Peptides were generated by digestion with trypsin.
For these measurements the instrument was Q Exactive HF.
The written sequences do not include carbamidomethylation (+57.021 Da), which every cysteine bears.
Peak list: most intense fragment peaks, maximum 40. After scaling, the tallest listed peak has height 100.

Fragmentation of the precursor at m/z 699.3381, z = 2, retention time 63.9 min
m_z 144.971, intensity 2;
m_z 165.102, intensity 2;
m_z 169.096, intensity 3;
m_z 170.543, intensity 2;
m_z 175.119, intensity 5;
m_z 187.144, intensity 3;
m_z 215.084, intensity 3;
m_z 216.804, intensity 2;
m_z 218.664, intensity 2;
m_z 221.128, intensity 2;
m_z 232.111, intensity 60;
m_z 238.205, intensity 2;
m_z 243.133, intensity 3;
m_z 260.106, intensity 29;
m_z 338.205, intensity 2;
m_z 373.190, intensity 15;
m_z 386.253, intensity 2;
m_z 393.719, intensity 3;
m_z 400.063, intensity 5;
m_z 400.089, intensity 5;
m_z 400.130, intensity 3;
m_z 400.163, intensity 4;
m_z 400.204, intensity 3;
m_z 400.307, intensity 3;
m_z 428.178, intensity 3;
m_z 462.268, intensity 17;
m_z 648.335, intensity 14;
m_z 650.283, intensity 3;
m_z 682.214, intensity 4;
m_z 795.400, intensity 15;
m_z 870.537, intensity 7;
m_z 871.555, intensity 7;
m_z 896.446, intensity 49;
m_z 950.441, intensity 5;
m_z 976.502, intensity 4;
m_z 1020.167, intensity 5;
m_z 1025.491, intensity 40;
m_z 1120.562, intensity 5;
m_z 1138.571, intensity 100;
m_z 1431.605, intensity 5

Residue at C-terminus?
R = arginine.

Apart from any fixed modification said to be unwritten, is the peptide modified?
No modification to report.

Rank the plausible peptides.
CVLETFADSLSR (prob. 0.99)

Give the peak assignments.
1138.571 = y10, 232.111 = a2, 896.446 = y8, 1025.491 = y9, 260.106 = b2, 462.268 = y4, 795.400 = y7, 373.190 = b3, 648.335 = y6, 175.119 = y1, 1120.562 = y10-H2O, 243.133 = internal LE